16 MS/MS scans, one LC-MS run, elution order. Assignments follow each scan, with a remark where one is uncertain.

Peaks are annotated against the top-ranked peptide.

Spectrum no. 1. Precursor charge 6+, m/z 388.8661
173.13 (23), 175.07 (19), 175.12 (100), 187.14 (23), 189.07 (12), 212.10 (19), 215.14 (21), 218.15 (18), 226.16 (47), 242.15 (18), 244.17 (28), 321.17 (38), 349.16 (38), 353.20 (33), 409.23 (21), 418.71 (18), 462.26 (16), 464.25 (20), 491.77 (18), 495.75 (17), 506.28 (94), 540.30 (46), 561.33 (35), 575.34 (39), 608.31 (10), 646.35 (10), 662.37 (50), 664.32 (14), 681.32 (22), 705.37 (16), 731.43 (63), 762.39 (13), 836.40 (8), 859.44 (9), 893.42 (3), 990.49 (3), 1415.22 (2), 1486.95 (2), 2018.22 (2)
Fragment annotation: y1 175.12, int(PGG) 212.10, int(PGGH) 349.16, y3 409.23, b10++ 418.71, y9++ 491.77, b12++ 495.75, y4 506.28, y10++ 540.30, y6 731.43, b10 836.40, b12 990.49
Putative peptide: MPGGPKPGGGPGMGAPGGHPKPPHR
Confidence in the match: probable, 90%
Formula: C101H158N34O26S2
Protein's organism: Mus musculus

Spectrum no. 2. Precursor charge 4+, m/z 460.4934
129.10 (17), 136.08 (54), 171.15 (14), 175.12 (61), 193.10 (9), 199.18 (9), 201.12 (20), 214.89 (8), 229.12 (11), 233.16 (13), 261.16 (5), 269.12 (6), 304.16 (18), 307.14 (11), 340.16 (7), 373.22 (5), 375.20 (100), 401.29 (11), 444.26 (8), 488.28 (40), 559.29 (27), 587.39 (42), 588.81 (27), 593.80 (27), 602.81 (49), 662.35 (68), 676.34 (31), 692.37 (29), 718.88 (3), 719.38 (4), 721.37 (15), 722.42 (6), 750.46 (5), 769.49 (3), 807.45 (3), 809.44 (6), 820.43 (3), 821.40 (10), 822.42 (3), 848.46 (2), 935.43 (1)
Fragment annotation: y1 175.12, int(FL-CO) 233.16, int(FL) 261.16, y2 304.16, y3 375.20, y4 488.28, b9++ 559.29, b10-H2O++ 593.80, b10++ 602.81, b11++ 676.34
Putative peptide: LRETGQRFESFLAER
Confidence in the match: probable, 90%
Formula: C80H127N25O25
Protein's organism: Mus musculus

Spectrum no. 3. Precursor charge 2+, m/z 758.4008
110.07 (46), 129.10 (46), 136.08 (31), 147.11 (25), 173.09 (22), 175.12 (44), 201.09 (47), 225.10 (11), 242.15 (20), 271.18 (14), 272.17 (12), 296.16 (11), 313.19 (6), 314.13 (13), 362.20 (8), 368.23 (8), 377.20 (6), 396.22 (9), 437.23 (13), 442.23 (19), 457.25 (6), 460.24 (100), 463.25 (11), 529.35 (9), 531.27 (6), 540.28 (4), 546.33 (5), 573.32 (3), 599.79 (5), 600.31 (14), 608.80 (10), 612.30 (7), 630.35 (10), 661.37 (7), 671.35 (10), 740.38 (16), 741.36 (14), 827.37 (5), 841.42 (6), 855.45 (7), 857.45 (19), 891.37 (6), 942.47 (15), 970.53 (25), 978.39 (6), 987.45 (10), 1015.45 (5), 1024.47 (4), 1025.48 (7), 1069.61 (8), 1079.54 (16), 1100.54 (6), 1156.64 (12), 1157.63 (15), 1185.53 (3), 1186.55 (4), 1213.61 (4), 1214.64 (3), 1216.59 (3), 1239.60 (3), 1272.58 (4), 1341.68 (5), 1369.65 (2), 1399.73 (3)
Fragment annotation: y1 175.12, y4 529.35, b11++ 671.35, b8 987.45, b9 1100.54, y9 1157.63, b10 1213.61, b11 1341.68
Putative peptide: AMREQELELLQR
Confidence in the match: probable, 90%
Formula: C63H110N20O21S
Protein's organism: Mus musculus
Further peaks fit a co-eluting peptide: EAIQCVDNNQSVLVSAHTSAGK (3+), giving y1 147.11, b2 201.09, y4 362.20, b4 442.23, y5 463.25, y6 600.31, y9 857.45, y10 970.53

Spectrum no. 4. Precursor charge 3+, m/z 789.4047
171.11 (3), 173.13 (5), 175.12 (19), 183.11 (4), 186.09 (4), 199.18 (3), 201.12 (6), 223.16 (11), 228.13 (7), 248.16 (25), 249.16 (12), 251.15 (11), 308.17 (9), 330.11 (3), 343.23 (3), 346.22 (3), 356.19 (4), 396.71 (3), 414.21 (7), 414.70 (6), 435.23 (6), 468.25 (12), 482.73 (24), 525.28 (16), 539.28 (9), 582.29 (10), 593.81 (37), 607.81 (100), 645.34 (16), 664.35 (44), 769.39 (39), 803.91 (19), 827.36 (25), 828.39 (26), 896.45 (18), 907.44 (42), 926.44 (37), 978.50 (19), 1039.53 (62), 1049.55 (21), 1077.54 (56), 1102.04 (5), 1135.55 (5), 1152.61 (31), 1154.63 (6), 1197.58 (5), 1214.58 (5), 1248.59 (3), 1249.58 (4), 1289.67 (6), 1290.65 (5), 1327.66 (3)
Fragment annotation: int(GI) 171.11, int(IH-CO) 223.16, y2 248.16, int(IH) 251.15, int(GIH) 308.17, b7++ 396.71, b4 414.21, y4 468.25, b9++ 482.73, b10++ 539.28, y5 582.29, b11++ 607.81, y11++ 645.34, b6 664.35, y7 827.36, b8 907.44, y8 926.44, b18++ 978.50, y9 1039.53, a10 1049.55, b10 1077.54, b20-NH3++ 1102.04, y10 1152.61, b11-NH3 1197.58, y11 1289.67
Putative peptide: AADRIHQDGIHILVNMNGYTK
Confidence in the match: confident, 99%
Formula: C102H164N32O31S
Protein's organism: Mus musculus

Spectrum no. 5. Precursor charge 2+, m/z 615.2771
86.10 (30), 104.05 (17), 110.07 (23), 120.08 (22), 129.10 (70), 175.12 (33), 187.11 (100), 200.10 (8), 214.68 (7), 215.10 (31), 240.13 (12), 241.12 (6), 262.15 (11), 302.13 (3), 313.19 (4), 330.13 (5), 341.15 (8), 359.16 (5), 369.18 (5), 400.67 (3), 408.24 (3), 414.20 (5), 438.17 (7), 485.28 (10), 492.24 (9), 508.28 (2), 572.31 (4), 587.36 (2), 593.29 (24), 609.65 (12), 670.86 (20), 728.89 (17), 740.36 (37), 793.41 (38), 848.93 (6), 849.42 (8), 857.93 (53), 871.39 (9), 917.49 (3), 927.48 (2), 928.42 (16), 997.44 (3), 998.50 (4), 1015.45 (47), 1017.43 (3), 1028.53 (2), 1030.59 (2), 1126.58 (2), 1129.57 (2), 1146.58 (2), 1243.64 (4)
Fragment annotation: M immonium 104.05, F immonium 120.08, y1 175.12, a2 187.11, b2 215.10, y2 262.15, b3 302.13, b4-H2O 341.15, b4 359.16, y4 492.24, y5 593.29, y6 740.36, y7 871.39, y8 928.42, y9-H2O 997.44, y9 1015.45
Putative peptide: DVSGMFTTESR
Confidence in the match: confident, 99%
Formula: C50H80N14O20S
Protein's organism: Mus musculus

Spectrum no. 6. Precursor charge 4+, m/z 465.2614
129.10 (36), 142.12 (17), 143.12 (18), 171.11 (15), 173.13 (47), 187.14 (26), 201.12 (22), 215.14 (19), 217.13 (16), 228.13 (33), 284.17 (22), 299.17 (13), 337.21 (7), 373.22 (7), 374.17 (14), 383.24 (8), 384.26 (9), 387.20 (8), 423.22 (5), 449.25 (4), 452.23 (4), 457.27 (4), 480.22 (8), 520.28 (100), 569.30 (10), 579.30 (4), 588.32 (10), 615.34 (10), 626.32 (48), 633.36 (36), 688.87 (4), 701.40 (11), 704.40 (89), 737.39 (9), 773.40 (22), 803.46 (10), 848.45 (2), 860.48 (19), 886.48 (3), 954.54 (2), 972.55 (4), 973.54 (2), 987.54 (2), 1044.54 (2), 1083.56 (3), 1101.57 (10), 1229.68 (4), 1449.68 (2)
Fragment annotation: y1-H2O 129.10, a2 187.14, b2 215.14, y2 284.17, int(PFK) 373.22, y3 383.24, y7++ 387.20, y5 569.30, y12++ 615.34, y6 626.32, y13++ 688.87, y14++ 737.39, y7 773.40, y8 886.48, b10-H2O 954.54, b10 972.55, y9 987.54, y10 1044.54, y11-H2O 1083.56, y11 1101.57, y12 1229.68
Putative peptide: LTVAPFKGGTLFGGEVHK
Confidence in the match: confident, 99%
Formula: C87H136N22O23
Protein's organism: Mus musculus

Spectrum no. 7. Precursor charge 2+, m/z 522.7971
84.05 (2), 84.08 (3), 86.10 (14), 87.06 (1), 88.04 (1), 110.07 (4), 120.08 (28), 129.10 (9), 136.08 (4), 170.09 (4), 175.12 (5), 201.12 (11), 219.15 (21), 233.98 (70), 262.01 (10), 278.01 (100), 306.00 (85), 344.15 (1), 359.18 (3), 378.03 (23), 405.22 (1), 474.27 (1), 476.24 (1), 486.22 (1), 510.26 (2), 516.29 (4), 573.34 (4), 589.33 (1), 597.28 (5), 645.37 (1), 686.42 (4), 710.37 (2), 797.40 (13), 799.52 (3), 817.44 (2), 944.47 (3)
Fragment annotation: E-H2O immonium 84.05, L/I immonium 86.10, a1 87.06, y1 175.12, b3 359.18, y4 474.27, y5 573.34, y6 686.42
Putative peptide: NMLLVAEVR
Confidence in the match: probable, 90%
Formula: C45H81N13O13S
Protein's organism: Mus musculus
Further peaks fit a co-eluting peptide: VFSLSSEFK (2+), giving y4 510.26, y5 597.28, y6 710.37, y7 797.40, y8 944.47

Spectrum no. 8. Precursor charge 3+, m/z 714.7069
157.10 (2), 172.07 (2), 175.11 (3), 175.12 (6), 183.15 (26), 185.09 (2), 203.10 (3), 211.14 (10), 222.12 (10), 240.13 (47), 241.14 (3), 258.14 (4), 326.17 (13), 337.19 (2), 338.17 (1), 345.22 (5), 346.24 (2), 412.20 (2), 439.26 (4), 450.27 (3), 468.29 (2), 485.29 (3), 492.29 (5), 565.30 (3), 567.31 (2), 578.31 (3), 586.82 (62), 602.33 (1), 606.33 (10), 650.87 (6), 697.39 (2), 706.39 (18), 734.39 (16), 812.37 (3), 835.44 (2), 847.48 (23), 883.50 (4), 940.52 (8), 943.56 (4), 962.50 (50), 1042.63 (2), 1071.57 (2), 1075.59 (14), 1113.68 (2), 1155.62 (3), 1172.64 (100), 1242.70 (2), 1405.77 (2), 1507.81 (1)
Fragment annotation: a2 175.11, b2-H2O 185.09, b2 203.10, y3 346.24, y14++ 835.44, y8 943.56, y9 1042.63, prec++ 1071.57, y10 1113.68, y11 1242.70, y12 1405.77
Putative peptide: TTGNVYTYEAVEQLNIKAK
Confidence in the match: probable, 90%
Formula: C95H152N24O32
Protein's organism: Mus musculus
Further peaks fit a co-eluting peptide: EKPIDLQNFGLR (2+), giving y1 175.12, b2 258.14, y3 345.22, y4 492.29, y5 606.33, y6 734.39, y7 847.48, y8 962.50, y9 1075.59, y10 1172.64

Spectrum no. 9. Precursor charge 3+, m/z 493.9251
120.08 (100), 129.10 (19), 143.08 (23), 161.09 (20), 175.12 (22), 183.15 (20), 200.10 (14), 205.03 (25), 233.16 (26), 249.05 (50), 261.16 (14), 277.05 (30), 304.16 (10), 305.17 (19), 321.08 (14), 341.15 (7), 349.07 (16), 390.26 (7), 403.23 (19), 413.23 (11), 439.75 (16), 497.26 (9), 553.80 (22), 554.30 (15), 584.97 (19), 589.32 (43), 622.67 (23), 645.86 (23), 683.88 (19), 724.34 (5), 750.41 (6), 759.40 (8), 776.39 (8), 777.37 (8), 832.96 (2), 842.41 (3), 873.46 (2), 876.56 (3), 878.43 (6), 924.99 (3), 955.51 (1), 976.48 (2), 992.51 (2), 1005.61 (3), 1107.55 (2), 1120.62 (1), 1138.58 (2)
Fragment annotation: F immonium 120.08, y1-H2O 129.10, b2 143.08, y4 403.23, y5 589.32, b9-H2O 873.46, y8 878.43, y10 1138.58
Putative peptide: AAAQFLTSTWGAQK
Confidence in the match: probable, 90%
Formula: C67H102N18O20
Protein's organism: Mus musculus

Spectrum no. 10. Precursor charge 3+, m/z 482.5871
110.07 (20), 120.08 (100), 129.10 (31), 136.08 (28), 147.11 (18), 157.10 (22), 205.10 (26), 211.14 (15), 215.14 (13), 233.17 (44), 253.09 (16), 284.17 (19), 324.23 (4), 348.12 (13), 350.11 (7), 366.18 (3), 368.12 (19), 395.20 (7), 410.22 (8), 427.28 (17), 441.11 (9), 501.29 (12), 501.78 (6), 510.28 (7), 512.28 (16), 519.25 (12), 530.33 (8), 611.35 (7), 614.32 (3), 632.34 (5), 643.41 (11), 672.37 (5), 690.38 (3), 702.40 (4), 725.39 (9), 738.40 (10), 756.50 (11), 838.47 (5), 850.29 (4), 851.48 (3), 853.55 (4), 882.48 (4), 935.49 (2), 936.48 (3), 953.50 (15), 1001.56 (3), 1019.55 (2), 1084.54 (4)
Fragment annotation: H immonium 110.07, F immonium 120.08, y1-H2O 129.10, y1 147.11, a2 233.17, y2 284.17, int(TMD) 348.12, int(VEH) 366.18, y3-H2O 395.20, y4 512.28, y5 611.35, y6 725.39, y7 838.47, y8-H2O 935.49, y8-NH3 936.48, y8 953.50, y9 1084.54
Putative peptide: LFTMDLNVVEHK
Confidence in the match: confident, 99%
Formula: C65H104N16O19S
Protein's organism: Mus musculus

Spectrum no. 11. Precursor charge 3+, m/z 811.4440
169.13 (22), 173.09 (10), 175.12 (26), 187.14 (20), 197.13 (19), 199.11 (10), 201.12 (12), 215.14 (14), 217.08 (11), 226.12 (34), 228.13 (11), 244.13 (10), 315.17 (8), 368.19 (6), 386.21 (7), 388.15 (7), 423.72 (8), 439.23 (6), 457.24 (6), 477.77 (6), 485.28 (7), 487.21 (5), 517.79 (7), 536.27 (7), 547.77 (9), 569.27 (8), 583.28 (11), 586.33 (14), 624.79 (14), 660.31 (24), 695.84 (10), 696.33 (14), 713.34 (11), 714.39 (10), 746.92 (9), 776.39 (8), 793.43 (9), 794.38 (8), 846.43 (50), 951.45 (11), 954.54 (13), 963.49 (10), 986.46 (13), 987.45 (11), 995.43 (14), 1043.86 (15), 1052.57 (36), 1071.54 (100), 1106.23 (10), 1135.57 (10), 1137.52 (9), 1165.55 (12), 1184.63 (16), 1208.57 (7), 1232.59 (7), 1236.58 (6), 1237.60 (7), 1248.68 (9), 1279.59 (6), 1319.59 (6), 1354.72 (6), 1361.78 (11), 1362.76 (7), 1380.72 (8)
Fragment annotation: y1 175.12, y7++ 423.72, b10-H2O++ 517.79, y9++ 536.27, y7 846.43, b10 1052.57, y9 1071.54, y10 1184.63, b13 1361.78
Putative peptide: KALLQDPASQPVLPQPQMAFPR
Confidence in the match: possible, 60%
Not ruled out: something else [possible, 40%]

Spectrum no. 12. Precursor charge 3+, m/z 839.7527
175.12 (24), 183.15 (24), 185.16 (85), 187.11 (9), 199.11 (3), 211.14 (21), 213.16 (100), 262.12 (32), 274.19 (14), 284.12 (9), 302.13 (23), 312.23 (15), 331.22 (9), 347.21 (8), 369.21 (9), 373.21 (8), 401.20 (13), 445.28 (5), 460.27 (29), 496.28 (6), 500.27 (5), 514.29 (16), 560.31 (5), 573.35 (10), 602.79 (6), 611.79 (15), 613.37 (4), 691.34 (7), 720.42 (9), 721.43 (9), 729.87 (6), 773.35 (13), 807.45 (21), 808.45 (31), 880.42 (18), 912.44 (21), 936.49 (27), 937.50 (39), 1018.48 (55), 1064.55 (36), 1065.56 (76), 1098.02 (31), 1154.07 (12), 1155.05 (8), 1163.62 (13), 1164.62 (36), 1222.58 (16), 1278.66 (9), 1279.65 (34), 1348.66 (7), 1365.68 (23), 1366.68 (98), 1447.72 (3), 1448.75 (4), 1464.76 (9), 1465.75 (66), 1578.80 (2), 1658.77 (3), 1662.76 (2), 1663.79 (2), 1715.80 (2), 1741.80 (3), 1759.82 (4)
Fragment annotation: y1 175.12, a2 183.15, b2 211.14, y2 331.22, int(PIGT) 369.21, y12++ 729.87, y15++ 912.44, y17++ 1018.48, y20++ 1154.07, b13-H2O 1366.68
Putative peptide: LPIGTPDYMAPEVLTVMNEDRR
Confidence in the match: probable, 90%
Formula: C109H177N29O35S2
Protein's organism: Mus musculus
Further peaks fit a co-eluting peptide: VIVSDVQESFIWVR (2+), giving b2 213.16, y2 274.19, b3 312.23, y3 460.27, b5 514.29, y4 573.35, y5 720.42, y6 807.45, y7 936.49, y8 1064.55, y9 1163.62, y10 1278.66, y11 1365.68

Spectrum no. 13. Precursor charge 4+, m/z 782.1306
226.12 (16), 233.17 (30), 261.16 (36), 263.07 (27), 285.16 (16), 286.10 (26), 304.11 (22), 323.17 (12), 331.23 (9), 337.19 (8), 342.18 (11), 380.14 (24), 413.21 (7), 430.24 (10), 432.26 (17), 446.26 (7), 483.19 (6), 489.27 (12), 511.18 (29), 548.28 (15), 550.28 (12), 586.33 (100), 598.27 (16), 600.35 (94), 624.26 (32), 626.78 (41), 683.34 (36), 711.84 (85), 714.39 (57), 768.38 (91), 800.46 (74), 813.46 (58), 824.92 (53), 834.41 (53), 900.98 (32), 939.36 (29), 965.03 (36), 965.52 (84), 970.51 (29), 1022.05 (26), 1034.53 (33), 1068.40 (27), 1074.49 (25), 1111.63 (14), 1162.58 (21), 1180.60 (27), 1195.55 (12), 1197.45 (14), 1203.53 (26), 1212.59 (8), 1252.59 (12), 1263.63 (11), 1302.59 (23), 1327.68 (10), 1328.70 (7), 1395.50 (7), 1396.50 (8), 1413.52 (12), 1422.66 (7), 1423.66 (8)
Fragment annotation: y3 331.23, b3 380.14, y4 446.26, a4 483.19, b4 511.18, b5 624.26, y14++ 800.46, b8 939.36, y17++ 965.03, b9 1068.40, b10 1197.45, b12-H2O 1395.50, b12-NH3 1396.50, b12 1413.52
Putative peptide: [Gln->pyro-Glu]-QMHMIGEEEESEIFGLRFPLSHVDALK
Confidence in the match: probable, 90%
Formula: C139H213N35O43S2
Protein's organism: Mus musculus
Further peaks fit a co-eluting peptide: DSQGHGRDLSAAGIGLLAAATQSLSM[Oxidation]PASLGR (4+), giving y6 600.35, y8 834.41, y11 1162.58, b12 1195.55, y12 1263.63, b15 1422.66

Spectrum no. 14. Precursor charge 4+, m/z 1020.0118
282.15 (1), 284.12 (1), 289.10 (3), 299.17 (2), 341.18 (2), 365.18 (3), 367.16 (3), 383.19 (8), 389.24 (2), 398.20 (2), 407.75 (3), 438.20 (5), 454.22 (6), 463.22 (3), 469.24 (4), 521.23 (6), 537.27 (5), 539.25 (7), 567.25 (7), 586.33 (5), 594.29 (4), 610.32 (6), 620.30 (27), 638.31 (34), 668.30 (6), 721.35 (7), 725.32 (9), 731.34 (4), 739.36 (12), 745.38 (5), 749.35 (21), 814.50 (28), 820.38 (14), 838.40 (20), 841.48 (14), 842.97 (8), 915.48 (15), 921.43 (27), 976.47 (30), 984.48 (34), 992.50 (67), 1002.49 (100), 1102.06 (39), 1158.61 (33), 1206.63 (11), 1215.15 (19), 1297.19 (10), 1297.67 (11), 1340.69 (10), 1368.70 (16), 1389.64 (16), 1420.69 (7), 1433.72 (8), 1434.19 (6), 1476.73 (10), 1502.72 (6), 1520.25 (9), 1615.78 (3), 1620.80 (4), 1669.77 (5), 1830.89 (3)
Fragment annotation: b6++ 284.12, y7++ 407.75, b10-H2O++ 454.22, b10++ 463.22, b6 567.25, b7 668.30, b8 725.32, y7 814.50, b9-H2O 820.38, b9 838.40, y14++ 842.97, y17-H2O++ 992.50, y19++ 1102.06, y20++ 1158.61, y21-NH3++ 1206.63, y21++ 1215.15, y37+++ 1340.69, y24++ 1368.70, y26++ 1476.73, y27++ 1520.25
Putative peptide: GHADSVTGLSLSSEGSYLLSNAMDNTVRVWDVRPFAPK
Confidence in the match: probable, 90%
Formula: C178H278N50O58S
Protein's organism: Mus musculus

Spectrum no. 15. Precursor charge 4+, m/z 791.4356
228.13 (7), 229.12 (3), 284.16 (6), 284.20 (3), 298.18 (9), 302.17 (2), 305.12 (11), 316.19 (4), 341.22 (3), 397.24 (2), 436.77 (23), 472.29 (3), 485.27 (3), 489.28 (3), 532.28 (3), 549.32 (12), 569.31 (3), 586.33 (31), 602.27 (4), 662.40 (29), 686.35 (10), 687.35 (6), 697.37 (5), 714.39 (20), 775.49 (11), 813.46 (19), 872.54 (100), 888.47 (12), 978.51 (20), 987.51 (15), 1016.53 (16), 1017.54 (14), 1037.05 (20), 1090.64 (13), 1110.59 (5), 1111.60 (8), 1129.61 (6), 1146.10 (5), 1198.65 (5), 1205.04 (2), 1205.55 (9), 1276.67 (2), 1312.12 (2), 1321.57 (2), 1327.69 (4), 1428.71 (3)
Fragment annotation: int(LN) 228.13, int(ID) 229.12, b3-H2O 284.16, int(PTV) 298.18, b3 302.17, int(ILN) 341.22, b4-H2O 397.24, y7++ 436.77, y8++ 472.29, y4-NH3 532.28, y4 549.32, y5 662.40, y6 775.49, y7 872.54, b8 888.47, b18-H2O++ 978.51, b18++ 987.51, b10 1016.53, b19++ 1037.05, y9 1090.64, b20++ 1110.59, b11-H2O 1111.60, b11 1129.61, b21++ 1146.10
Putative peptide: ISTLKDETGAIFIDRDPTVFAPILNFLR
Confidence in the match: probable, 90%
Formula: C146H232N36O42
Protein's organism: Mus musculus

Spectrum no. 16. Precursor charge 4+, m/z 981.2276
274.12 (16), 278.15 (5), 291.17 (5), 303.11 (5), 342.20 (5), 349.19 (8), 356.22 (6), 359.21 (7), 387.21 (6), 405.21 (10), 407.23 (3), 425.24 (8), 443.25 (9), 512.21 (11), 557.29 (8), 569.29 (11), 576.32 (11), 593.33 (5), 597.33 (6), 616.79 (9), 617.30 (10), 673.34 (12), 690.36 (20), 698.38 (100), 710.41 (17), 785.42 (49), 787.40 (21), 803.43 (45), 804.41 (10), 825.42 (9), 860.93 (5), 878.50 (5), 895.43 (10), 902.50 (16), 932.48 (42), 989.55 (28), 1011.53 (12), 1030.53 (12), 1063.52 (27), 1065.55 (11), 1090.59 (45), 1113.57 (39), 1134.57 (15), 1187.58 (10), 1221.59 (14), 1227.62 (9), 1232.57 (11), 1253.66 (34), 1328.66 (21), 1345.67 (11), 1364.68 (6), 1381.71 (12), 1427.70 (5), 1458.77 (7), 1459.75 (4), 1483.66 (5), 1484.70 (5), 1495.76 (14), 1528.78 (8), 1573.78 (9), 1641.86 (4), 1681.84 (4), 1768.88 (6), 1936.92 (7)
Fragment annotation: y11++ 557.29, y11 1113.57, y12 1227.62, y13 1328.66, y15 1528.78, y16 1641.86
Putative peptide: VMYDFAAEPGNNELTVTEGEIITVTNPNVGGGWLEGK
Confidence in the match: possible, 60%
Not ruled out: something else [possible, 40%]
Further peaks fit a co-eluting peptide: MAAIGTDKELSDLLDFSAMFSPPVNSGK (3+), giving b3 274.12, y3 291.17, b4 387.21, y4 405.21, y7 698.38, y8 785.42, y9 932.48, b10 1030.53, y10 1063.52, y11 1134.57, y12 1221.59, b13 1345.67, b15 1573.78

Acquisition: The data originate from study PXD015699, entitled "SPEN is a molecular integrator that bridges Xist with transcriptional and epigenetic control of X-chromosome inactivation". In terms of species, the sample is from Mus musculus. Recorded for this sample: material: nuclear extract; extract: GFP-trap immunoprecipitate. Cleavage enzyme: trypsin. For these measurements the instrument was Q Exactive HF-X and fragmentation was done by HCD.